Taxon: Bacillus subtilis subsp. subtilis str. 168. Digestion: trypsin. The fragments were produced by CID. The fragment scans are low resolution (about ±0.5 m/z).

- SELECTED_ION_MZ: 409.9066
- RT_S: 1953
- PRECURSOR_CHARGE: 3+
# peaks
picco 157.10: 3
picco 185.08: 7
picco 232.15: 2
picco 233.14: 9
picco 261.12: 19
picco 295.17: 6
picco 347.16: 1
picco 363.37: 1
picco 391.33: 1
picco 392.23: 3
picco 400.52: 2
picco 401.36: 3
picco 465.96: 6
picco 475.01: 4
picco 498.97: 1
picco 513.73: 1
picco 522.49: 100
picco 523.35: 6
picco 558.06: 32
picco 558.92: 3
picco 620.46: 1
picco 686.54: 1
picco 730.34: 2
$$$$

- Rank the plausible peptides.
  IALDKLVQDGR (firm, 99%)

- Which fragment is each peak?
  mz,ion
522.49,y9++
558.06,y10++
185.08,b2
465.96,y8++
475.01,y4

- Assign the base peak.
  Peak at m/z 522.49, assigned y9++: the last 9 residues (LDKLVQDGR), charge 2+.

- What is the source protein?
  Ribonuclease Y (rny, O31774), residues 268 to 278.

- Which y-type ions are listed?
  y4, y8, y9 and y10.